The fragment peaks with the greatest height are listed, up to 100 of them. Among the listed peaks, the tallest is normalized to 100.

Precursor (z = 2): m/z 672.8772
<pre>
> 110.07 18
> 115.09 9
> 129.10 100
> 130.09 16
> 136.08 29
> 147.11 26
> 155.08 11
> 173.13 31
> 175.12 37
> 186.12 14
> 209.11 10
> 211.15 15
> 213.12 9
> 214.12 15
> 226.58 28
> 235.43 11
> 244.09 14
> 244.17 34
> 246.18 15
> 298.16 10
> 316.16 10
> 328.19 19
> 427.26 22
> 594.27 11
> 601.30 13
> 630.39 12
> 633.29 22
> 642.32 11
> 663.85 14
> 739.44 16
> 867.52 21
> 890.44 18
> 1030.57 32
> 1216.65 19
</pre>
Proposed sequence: KWYGAPELRPK
Certainty: 99%
Alternative assignments: none in contention
Theoretical neutral mass: 1343.7350 Da | Precursor mass error: +3.6 ppm | Explained intensity: 44% | Observed mass: 1343.740 Da | Stretches of unproven order: G4-A5, P6-R9
What each peak is: 129.10 y1-H2O+; 130.09 y1-NH3+; 136.08 immonium Y; 147.11 y1+; 244.17 y2+; 298.16 b2-NH3+; 739.44 y6+; 867.52 y8+; 1030.57 y9+; 1216.65 y10+

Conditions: Origin (species): Arabidopsis thaliana. Recorded for this sample: strain: Col-0; genotype: wild type; treatment: 15N metabolic labelling. The protein sample was treated with trypsin for digestion. For these measurements the instrument was Orbitrap Exploris 240 and fragmentation was done by HCD.